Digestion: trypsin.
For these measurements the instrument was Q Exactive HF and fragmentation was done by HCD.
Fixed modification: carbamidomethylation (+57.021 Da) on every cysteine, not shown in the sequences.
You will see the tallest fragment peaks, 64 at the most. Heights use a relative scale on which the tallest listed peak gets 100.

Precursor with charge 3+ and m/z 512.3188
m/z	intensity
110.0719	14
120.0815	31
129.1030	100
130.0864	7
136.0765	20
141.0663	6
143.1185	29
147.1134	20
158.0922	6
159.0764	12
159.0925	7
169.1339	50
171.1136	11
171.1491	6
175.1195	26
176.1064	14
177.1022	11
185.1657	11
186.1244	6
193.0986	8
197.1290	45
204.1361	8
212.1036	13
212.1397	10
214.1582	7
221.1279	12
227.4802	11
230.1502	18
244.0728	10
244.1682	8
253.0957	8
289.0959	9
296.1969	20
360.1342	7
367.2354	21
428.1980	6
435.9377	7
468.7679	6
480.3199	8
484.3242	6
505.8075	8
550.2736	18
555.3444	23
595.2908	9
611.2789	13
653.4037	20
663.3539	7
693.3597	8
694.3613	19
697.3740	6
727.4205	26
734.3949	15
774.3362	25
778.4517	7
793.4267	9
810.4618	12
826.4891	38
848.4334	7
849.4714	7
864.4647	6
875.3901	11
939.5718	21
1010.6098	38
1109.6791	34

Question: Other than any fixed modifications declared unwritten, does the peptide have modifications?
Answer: No modifications to list.

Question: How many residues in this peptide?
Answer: The peptide is 15 residues long.

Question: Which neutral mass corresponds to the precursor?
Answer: Evaluating 3 × (m/z − 1.00728) gives 1533.935 Da.

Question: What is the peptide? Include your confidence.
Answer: TKPVVAIVGRPNVGK (confident)

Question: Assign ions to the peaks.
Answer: 129.10 is y1-H2O; 826.49 is y8; 1010.61 is y10; 1109.68 is y11; 727.42 is y7; 555.34 is y11++; 939.57 is y9; 367.24 is PVVA internal; 147.11 is y1; 296.20 is PVV internal; 653.40 is y13++; 230.15 is b2; 212.14 is b2-H2O; 204.14 is y2; 505.81 is y10++; 480.32 is PVVAI internal; 435.94 is y13+++; 130.09 is y1-NH3; 186.12 is y2-H2O